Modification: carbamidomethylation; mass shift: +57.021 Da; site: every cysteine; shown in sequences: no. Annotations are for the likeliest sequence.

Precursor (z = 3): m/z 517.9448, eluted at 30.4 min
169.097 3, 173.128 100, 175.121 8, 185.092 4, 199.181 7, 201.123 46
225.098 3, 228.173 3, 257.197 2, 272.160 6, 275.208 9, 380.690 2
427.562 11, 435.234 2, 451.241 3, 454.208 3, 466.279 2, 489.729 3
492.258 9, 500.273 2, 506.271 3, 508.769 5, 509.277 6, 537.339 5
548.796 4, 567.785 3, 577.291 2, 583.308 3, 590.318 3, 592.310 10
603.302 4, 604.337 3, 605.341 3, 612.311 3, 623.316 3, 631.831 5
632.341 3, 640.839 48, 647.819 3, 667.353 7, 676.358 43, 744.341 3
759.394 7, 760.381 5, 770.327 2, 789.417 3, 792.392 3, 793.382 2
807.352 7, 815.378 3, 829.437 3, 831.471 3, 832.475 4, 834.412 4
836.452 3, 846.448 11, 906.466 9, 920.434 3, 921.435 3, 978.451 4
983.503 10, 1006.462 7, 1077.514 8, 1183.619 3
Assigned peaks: 275.21 -> y2, 537.34 -> y4, 789.42 -> y6, 846.45 -> y7, 983.50 -> y8, 492.26 -> y8²⁺, 548.80 -> y9²⁺, 1183.62 -> y10, 592.31 -> y10²⁺, 640.84 -> y11²⁺, 427.56 -> y11³⁺, 676.36 -> y12²⁺, 451.24 -> y12³⁺, 201.12 -> b2, 272.16 -> b3, 257.20 -> y2-H2O, 583.31 -> y10-H2O²⁺, 631.83 -> y11-H2O²⁺, 667.35 -> y12-H2O²⁺, 173.13 -> a2, 169.10 -> internal-AP, 185.09 -> internal-PS, 435.23 -> internal-PSIH
Interpretation: SLAPSIHGHDYVKK
Probability correct: 0.99
Lower-ranked matches: none
Molecular formula: C70H110N20O20; Calculated monoisotopic mass: 1550.8205 Da; Precursor mass error: -5.1 ppm; Measured neutral mass: 1550.813 Da; Residues the ladder does not order: S1-L2, H9-D10, Y11-V12

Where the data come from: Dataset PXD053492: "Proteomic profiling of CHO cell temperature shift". Sample species: Cricetulus griseus. Experimental condition: strain: CHO-K1 (monoclonal antibody producing); material: cells; medium: SFM-II; treatment: 37 °C (no shift). Enzyme used for proteolysis: trypsin. The mass spectrometer used was Orbitrap Eclipse, with HCD as the fragmentation method.